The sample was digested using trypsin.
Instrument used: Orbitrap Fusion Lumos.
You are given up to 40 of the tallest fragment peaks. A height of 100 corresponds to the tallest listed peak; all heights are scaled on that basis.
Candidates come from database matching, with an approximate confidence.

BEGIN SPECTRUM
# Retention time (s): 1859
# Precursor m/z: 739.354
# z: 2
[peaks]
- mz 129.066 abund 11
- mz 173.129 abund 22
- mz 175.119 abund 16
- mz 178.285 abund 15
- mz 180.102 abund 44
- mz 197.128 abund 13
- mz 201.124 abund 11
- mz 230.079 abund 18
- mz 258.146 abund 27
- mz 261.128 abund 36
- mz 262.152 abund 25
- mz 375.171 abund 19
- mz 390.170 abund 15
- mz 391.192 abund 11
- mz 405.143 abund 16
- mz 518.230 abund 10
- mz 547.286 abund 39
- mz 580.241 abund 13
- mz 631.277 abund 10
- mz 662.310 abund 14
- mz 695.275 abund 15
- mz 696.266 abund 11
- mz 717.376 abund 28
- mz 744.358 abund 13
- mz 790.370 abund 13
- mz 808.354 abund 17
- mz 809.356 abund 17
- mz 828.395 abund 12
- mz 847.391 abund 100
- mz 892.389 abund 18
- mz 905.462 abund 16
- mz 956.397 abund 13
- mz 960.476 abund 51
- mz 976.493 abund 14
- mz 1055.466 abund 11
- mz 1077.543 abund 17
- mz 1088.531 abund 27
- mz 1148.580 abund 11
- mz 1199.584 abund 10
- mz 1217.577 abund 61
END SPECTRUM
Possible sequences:
  IM[Oxidation]EQLGQDGVESR, probability 0.99
Mods: oxidation on M2
Theoretical neutral mass: 1476.6879 Da
Share of listed intensity explained: 53%
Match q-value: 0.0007
Annotation: y1 (175.119), b2-CH4SO (197.128), b2 (261.128), y2 (262.152), b3 (390.170), y3 (391.192), internal M[Oxidation]EQ (405.143), b4 (518.230), y5 (547.286), y6 (662.310), y7 (790.370), y8 (847.391), y9 (960.476), y10 (1088.531), y11-H2O (1199.584), y11 (1217.577)